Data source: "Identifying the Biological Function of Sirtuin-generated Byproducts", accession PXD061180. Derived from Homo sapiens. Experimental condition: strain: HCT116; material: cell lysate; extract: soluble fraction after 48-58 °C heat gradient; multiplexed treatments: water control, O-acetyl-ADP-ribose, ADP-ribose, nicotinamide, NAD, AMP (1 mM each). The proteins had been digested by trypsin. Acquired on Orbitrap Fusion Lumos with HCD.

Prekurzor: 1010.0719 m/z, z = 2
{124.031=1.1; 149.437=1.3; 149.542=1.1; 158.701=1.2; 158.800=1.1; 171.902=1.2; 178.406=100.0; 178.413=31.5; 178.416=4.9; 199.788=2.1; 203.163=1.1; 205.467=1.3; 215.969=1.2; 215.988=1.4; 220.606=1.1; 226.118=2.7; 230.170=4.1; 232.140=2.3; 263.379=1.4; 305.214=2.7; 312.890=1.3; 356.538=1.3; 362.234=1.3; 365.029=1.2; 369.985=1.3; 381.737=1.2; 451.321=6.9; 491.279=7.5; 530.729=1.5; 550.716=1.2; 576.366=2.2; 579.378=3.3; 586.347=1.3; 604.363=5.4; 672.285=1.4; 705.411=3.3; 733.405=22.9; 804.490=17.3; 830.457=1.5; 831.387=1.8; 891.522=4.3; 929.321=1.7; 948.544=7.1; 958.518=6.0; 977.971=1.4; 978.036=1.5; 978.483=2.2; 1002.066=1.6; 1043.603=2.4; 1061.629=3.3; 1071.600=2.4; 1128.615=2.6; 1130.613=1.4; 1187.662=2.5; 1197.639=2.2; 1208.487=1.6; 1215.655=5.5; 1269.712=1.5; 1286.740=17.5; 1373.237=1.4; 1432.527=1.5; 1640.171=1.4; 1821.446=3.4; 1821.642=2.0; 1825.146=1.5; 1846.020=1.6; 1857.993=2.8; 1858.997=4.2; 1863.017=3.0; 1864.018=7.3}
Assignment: (tmtpro)-GELEPQLGSPQQK(tmtpro) [confident]
Chemical formula: C76[13C]14H149N19[15N]4O28
Calculated monoisotopic mass: 2018.1293 Da
Bonds covered: 11 of 12
Source protein: von Willebrand factor A domain-containing protein 8 (VWA8, A3KMH1)
Position in protein: 1699-1711
Observed mass: 2018.129 Da
Stretches of unproven order: P10-Q11
Peaks accounted for: 305.214 tag ion; 362.234 b1; 451.321 y1; 491.279 b2; 576.366 a3; 579.378 y2; 586.347 b3-H2O; 604.363 b3; 705.411 a4; 733.405 b4; 804.490 y4; 830.457 b5; 891.522 y5; 948.544 y6; 958.518 b6; 1043.603 a7; 1061.629 y7; 1071.600 b7; 1128.615 b8; 1187.662 a9; 1197.639 b9-H2O; 1215.655 b9; 1269.712 y9-NH3; 1286.740 y9